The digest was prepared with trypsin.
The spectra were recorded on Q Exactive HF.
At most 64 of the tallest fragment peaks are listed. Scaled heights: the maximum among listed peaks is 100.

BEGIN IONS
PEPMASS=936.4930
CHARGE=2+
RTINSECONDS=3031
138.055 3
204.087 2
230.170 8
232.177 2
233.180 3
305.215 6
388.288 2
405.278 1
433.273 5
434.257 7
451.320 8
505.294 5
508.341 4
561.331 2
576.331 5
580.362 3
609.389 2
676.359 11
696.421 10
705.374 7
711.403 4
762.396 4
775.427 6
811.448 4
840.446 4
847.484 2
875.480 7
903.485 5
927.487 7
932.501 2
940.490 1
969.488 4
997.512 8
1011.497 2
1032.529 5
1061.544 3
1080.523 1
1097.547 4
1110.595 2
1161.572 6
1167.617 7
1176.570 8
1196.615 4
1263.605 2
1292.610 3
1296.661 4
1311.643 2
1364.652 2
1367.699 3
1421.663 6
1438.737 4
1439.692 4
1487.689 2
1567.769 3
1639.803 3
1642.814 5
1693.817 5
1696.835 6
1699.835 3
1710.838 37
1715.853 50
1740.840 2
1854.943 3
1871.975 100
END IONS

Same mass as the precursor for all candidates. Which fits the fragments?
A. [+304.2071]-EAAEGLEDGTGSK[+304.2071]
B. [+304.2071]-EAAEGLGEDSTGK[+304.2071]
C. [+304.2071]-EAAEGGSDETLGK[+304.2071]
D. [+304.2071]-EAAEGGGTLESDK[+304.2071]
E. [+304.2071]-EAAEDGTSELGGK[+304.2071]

Answer: B
For the b and y ions, the match counts are 16 for A, 24 for B, 14 for C, 12 for D and 12 for E.

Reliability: 99%
Peak assignments: 305.215 cleaved tag, 434.257 b1, 451.320 y1, 505.294 b2, 508.341 y2, 576.331 b3, 609.389 y3, 696.421 y4, 705.374 b4, 762.396 b5, 811.448 y5, 847.484 a6, 875.480 b6, 927.487 precursor-H2O 2+, 932.501 b7, 940.490 y6, 997.512 y7, 1061.544 b8, 1110.595 y8, 1167.617 y9, 1176.570 b9, 1263.605 b10, 1296.661 y10, 1364.652 b11, 1367.699 y11, 1421.663 b12, 1438.737 y12, 1871.975 precursor